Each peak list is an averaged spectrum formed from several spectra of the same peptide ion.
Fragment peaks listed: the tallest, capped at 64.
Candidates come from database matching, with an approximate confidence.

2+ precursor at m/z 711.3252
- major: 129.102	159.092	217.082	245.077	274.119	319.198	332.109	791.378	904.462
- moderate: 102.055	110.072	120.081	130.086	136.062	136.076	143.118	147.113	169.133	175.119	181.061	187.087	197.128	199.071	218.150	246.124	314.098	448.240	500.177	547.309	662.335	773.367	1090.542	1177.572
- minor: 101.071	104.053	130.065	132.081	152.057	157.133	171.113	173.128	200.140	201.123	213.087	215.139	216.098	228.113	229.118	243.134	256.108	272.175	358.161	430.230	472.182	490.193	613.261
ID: DESWLEDVETAK 99%
Bond coverage: 10 of 11 | Protein's organism: Escherichia coli | Order not fixed by the main ion series: D1-E2
Marked peaks:
147.113: y1
218.150: y2
319.198: y3
448.240: y4
547.309: y5
662.335: y6
791.378: y7
904.462: y8
1090.542: y9
1177.572: y10
245.077: b2
332.109: b3
129.102: y1-H2O
130.086: y1-NH3
200.140: y2-H2O
201.123: y2-NH3
430.230: y4-H2O
773.367: y7-H2O
314.098: b3-H2O
500.177: b4-H2O
613.261: b5-H2O
217.082: a2
215.139: internal-LE-CO
229.118: internal-VE
243.134: internal-LE
246.124: internal-SW-CO
256.108: internal-SW-H2O
274.119: internal-SW
358.161: internal-LED
102.055: immonium E
159.092: immonium W

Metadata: Origin (species): Escherichia coli. Fragmentation type: HCD.